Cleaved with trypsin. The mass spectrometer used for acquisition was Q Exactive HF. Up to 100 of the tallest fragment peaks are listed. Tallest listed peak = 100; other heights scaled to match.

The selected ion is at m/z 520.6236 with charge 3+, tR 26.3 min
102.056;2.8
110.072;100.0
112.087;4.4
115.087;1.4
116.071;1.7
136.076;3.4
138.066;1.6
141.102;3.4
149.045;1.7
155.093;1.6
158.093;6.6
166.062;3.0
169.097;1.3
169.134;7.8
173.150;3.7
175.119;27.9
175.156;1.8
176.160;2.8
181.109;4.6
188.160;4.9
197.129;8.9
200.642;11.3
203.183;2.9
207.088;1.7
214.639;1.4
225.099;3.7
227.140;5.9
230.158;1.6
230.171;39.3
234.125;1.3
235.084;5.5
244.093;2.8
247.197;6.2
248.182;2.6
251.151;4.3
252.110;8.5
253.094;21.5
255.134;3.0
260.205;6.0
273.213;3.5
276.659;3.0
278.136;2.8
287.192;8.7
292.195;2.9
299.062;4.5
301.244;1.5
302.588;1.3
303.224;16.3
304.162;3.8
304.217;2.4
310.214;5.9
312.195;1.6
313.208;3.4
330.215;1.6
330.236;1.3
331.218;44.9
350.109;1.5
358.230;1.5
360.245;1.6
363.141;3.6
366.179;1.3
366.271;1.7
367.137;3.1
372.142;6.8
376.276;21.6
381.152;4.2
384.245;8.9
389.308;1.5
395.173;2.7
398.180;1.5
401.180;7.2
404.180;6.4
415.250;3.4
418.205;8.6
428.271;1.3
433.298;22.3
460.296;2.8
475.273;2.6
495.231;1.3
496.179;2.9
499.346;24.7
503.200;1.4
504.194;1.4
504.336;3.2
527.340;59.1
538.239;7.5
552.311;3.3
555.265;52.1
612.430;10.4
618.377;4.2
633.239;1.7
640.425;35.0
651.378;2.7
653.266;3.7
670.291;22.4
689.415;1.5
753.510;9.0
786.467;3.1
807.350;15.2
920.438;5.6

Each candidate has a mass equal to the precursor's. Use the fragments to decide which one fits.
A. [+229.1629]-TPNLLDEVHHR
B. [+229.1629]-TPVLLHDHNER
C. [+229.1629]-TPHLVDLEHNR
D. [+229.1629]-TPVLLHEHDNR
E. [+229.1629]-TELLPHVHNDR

B, that is, [+229.1629]-TPVLLHDHNER. Matched b and y fragment ions: 3 for A, 14 for B, 5 for C, 10 for D and 2 for E.

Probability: 99%
Matched peaks: {"175.119": "y1", "304.162": "y2", "418.205": "y3", "555.265": "y4", "278.136": "y4(2+)", "670.291": "y5", "807.350": "y6", "404.180": "y6(2+)", "920.438": "y7", "331.218": "b1", "428.271": "b2", "527.340": "b3", "640.425": "b4", "753.510": "b5", "158.093": "y1-NH3", "401.180": "y3-NH3", "538.239": "y4-NH3", "653.266": "y5-NH3", "395.173": "y6-H2O(2+)", "303.224": "a1", "499.346": "a3", "612.430": "a4", "169.134": "internal PV-CO", "197.129": "internal PV", "225.099": "internal HD-CO", "244.093": "internal NE", "251.151": "internal LH", "252.110": "internal HN", "253.094": "internal HD", "310.214": "internal PVL", "363.141": "internal HNE-H2O", "366.179": "internal LHD", "367.137": "internal DHN", "381.152": "internal HNE", "496.179": "internal DHNE", "504.194": "internal HDHN", "102.056": "immonium E", "110.072": "immonium H", "112.087": "immonium R-NH3", "230.171": "whole tag"}